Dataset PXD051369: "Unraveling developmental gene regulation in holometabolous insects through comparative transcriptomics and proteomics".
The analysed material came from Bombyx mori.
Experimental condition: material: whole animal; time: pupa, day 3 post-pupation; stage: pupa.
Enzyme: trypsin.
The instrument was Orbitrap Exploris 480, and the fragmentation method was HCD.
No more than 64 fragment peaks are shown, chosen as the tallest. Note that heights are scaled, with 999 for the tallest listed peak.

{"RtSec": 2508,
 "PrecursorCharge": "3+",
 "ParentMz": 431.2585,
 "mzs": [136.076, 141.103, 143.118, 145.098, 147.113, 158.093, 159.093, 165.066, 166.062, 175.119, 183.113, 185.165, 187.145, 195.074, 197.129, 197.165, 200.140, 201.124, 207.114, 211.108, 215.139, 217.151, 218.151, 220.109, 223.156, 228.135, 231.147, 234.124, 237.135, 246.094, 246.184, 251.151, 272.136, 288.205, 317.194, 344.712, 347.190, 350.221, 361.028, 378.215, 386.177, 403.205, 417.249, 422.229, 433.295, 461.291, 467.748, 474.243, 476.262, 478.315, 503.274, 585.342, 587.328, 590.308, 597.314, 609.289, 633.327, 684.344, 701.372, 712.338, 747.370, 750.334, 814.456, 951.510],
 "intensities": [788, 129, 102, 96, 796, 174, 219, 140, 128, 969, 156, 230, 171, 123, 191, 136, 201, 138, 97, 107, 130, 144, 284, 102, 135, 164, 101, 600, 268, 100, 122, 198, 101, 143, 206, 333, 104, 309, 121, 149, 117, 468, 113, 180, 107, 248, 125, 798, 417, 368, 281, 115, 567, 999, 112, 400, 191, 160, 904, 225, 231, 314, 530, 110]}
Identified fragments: 175.12 -> y1; 701.37 -> y6; 474.24 -> y4; 587.33 -> y5; 814.46 -> y7; 403.21 -> y3; 476.26 -> y8++; 478.32 -> b4; 344.71 -> b6-NH3++; 350.22 -> int. LVH; 461.29 -> b4-NH3; 158.09 -> y1-NH3; 684.34 -> y6-NH3; 467.75 -> y8-NH3++; 386.18 -> y3-NH3; 951.51 -> y8; 272.14 -> y2-NH3; 231.15 -> b4-NH3++
Peptide call: KLVHLNLANNR
Probability correct: 0.99
Also possible: none found
PTMs: none
Precursor error: +1.3 ppm
Protein match: Protein windpipe (A0A8R2GCI9)
Organism: Bombyx mori
Neutral mass: 1290.754 Da